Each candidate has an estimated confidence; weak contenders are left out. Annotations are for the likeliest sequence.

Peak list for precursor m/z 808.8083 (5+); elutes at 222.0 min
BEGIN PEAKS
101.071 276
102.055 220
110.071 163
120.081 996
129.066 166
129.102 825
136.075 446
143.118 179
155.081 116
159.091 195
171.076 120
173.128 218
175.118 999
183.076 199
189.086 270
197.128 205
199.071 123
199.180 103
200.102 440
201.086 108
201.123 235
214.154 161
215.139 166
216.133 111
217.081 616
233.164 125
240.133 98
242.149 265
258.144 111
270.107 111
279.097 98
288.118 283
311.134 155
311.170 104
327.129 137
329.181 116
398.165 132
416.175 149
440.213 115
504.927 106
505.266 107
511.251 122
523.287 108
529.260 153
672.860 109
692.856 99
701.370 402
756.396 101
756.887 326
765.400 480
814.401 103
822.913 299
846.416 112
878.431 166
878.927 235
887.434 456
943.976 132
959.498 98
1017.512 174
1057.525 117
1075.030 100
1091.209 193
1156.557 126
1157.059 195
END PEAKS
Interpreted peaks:
* 175.12 = y1+
* 120.08 = immonium F
* 217.08 = internal SE
* 765.40 = y13++
* 887.43 = y15++
* 136.08 = immonium Y
* 200.10 = internal AQ
* 701.37 = y12++
* 756.89 = y13-NH3++
* 822.91 = y14++
* 288.12 = internal SEA
* 101.07 = a2+
* 189.09 = internal TS
* 242.15 = b3+
* 878.93 = y15-NH3++
* 201.12 = internal IS
* 102.06 = immonium E
* 173.13 = internal IS-CO
* 197.13 = internal LT-H2O
* 183.08 = internal EA-H2O
* 1157.06 = y19++ M+1
* 1017.51 = y17++
* 129.07 = b2+
* 215.14 = internal LT
* 878.43 = y15-H2O++
* 214.15 = a3+
* 529.26 = b6+
* 416.18 = internal SEAQ
* 943.98 = y16++
* 1156.56 = y19++
* 199.07 = internal SE-H2O
* 511.25 = b6-H2O+
* 171.08 = internal TS-H2O
* 329.18 = b4+
* 440.21 = b5-H2O+
* 270.11 = internal SEA-H2O
* 216.13 = internal SK
* 258.14 = internal GIS
* 672.86 = y11++
* 201.09 = internal EA
* 523.29 = y8++
* 505.27 = internal LIYD
* 311.17 = b4-H2O+
* 814.40 = y14-NH3++
* 756.40 = y13-H2O++
* 1075.03 = y18++
* 692.86 = y12-NH3++
* 279.10 = internal YD
* 240.13 = internal GIS-H2O
Putative IDs:
- AGISEAQLTDAETSKLIYDFIEDQGGLEAVRQEMRR (90%)
Mods: none
Elemental formula: C172H279N49O61S
Share of listed intensity explained: 81%
Protein: Actin nucleation-promoting factor WAS (WAS, P42768)
Location: 274-309
Taxon: Homo sapiens
Observed mass: 4039.005 Da
Residues the ladder does not order: A1-G2, E5-A6, Q7-I17, G26-E28, A29-R35

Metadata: The sample is from Homo sapiens. Sample details: material: peripheral blood mononuclear cells; treatment: inflammatory stimulation; extract: nuclear proteins; method: Q Exactive LC-MS/MS. Digestion: trypsin. Fragmentation by HCD.